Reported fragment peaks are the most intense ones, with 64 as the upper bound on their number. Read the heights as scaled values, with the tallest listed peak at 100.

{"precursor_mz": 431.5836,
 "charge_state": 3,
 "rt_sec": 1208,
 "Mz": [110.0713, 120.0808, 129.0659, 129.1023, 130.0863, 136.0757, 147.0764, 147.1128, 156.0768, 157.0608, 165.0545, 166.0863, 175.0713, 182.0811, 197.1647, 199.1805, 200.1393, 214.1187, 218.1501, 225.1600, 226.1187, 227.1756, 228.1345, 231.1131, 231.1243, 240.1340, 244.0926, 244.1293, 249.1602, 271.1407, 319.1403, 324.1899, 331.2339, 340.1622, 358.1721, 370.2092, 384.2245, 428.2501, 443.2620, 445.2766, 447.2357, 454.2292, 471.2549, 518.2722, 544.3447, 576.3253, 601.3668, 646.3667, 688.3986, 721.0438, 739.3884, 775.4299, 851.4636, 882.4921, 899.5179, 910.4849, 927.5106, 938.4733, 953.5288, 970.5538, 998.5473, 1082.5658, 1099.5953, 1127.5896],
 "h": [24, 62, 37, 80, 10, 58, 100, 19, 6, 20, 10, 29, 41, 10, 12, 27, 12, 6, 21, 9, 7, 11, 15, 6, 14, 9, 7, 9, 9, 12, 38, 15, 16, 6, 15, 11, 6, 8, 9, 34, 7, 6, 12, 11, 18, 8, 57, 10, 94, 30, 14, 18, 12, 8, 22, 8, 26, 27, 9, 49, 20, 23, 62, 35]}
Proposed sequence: KLIYEKAKHY, probability 0.90
Precursor mass error: +0.1 ppm
Intensity explained: 15%
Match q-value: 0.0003
Source protein: Large ribosomal subunit protein uL30 (RPL7, P18124)
Protein positions: 48-57
Protein's organism: Homo sapiens
Stretches of unproven order: K1-I3, Y4-E5
Fragment annotation: y1 182.0811, y2 319.1403, y3 447.2357, y4 518.2722, y5 646.3667, y7 938.4733, b5^2+ 324.1899, b2-NH3 225.1600, imm H 110.0713, imm Y 136.0757

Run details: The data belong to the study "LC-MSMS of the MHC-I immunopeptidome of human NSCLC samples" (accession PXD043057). The sample was sourced from Homo sapiens. The sample: material: lung tumor tissue; clinical group: non-small cell lung carcinoma; extract: MHC class I immunoprecipitation (W6/32), eluted peptides. The experiment did not involve protease digestion of the sample. Acquisition was done on orbitrap.